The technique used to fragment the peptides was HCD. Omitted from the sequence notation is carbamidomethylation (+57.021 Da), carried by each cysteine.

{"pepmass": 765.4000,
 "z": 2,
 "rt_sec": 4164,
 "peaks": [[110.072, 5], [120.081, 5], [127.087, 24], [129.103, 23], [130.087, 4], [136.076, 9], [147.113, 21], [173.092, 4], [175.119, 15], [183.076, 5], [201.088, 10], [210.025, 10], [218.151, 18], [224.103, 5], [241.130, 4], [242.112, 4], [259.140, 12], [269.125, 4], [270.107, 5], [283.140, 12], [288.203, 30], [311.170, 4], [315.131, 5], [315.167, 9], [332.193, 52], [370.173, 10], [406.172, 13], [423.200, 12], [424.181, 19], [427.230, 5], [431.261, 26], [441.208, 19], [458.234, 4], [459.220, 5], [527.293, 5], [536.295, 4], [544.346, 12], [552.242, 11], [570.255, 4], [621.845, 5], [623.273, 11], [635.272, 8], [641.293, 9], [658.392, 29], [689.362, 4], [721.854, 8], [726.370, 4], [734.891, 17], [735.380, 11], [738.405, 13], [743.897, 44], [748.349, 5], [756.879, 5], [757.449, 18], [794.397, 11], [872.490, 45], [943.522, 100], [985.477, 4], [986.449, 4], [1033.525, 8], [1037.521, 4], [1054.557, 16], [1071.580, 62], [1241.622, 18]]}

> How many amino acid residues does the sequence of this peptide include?
Residues: 14.

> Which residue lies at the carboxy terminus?
K (lysine).

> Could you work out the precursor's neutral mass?
Take the m/z, subtract 1.00728, multiply what remains by 2, and you get 1528.785 Da.

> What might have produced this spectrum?
EASK[Carbamyl]QADVNLVNAK
Confidence: 0.99

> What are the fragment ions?
129.103: y1-H2O | 130.087: y1-NH3 | 147.113: y1 | 173.092: a2 | 183.076: b2-H2O | 201.088: b2 | 218.151: y2 | 241.130: internal SK[Carbamyl]-H2O | 259.140: internal SK[Carbamyl] | 270.107: b3-H2O | 315.131: internal QAD | 315.167: y3-NH3 | 332.193: y3 | 431.261: y4 | 441.208: b4-H2O | 458.234: internal ASK[Carbamyl]Q | 459.220: b4 | 527.293: y10-H2O++ | 536.295: y10++ | 544.346: y5 | 570.255: b5-NH3 | 621.845: y11++ | 641.293: b6-NH3 | 658.392: y6 | 756.879: precursor-NH3++ | 757.449: y7 | 872.490: y8 | 943.522: y9 | 986.449: b9 | 1054.557: y10-NH3 | 1071.580: y10

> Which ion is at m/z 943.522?
The identity of the m/z 943.522 peak is y9: the last 9 residues (ADVNLVNAK), charge 1+.

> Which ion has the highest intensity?
The annotation at m/z 943.522 is y9, which stands for the last 9 residues (ADVNLVNAK), charge 1+.

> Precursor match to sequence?
The error is +0.6 ppm, given a calculated m/z of 765.3995.